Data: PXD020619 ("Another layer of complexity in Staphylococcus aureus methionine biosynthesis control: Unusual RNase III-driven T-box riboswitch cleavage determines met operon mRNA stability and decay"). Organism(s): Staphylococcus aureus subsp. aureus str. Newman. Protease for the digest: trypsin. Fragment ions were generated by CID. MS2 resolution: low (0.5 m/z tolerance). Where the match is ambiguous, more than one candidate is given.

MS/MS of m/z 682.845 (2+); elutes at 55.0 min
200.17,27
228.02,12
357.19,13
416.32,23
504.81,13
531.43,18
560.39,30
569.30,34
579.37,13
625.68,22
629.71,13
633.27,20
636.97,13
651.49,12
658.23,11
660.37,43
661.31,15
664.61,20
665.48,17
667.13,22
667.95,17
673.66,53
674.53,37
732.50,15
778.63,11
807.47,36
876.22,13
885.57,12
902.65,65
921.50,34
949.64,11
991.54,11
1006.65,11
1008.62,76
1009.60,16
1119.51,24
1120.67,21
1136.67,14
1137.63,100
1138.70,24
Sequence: [Carbamidomethyl]-GIESNFEDLKR (moderate, 80%); else other (very low, 20%)
Ion assignments: a2 = 200.17 | b2 = 228.02 | b3 = 357.19 | y3 = 416.32 | y8²⁺ = 504.81 | y4 = 531.43 | y9²⁺ = 569.30 | y5 = 660.37 | y5 isotope = 661.31 | precursor-H2O²⁺ = 673.66 | y6 = 807.47 | y7 = 921.50 | y8-NH3 = 991.54 | y8 = 1008.62 | y8 isotope = 1009.60 | y9 = 1137.63 | y9 isotope = 1138.70